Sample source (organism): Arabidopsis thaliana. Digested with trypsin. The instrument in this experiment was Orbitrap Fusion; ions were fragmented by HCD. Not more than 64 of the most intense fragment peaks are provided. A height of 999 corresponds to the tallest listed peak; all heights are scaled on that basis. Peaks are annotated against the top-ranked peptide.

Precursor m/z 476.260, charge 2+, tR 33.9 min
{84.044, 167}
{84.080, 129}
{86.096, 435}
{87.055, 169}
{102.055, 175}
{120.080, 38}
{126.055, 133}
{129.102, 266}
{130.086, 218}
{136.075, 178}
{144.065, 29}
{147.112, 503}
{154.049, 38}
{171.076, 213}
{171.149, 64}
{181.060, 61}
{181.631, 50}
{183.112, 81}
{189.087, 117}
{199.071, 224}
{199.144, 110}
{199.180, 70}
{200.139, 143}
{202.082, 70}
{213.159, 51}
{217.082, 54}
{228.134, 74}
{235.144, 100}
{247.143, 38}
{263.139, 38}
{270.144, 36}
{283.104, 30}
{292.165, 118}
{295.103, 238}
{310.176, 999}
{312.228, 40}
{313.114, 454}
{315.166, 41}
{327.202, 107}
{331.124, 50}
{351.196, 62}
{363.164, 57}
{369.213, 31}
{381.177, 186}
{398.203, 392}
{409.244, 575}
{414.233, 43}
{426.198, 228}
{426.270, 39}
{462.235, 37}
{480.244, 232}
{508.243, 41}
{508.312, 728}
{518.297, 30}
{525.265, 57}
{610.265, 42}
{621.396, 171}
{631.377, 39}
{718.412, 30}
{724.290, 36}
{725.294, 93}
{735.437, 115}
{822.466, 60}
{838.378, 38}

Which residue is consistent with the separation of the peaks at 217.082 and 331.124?
The spacing comes out at 114.042. That corresponds to asparagine (N), residue mass 114.043.

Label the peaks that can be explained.
147.11 y1, 310.18 y2, 409.24 y3, 508.31 y4, 621.40 y5, 735.44 y6, 822.47 y7, 217.08 b2, 331.12 b3, 129.10 y1-18, 130.09 y1-17, 292.17 y2-18, 718.41 y6-17, 199.07 b2-18, 313.11 b3-18, 426.20 b4-18, 525.27 b5-18, 102.06 a1, 189.09 a2, 171.15 int(VV-28), 199.14 int(VV), 200.14 int(NI-28), 202.08 int(SN), 213.16 int(IV), 228.13 int(NI), 235.14 int(VY-28), 263.14 int(VY), 312.23 int(IVV), 315.17 int(SNI), 327.20 int(NIV), 414.23 int(SNIV), 426.27 int(NIVV), 84.04 imm(E-18), 84.08 imm(K-17), 86.10 imm(L/I), 87.06 imm(N), 136.08 imm(Y)

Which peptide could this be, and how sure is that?
ESNIVVYK
Conf.: near certain, 99%

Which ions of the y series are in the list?
y1, y2, y3, y4, y5, y6 and y7.

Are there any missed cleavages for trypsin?
No site was missed.

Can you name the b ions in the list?
b2 and b3.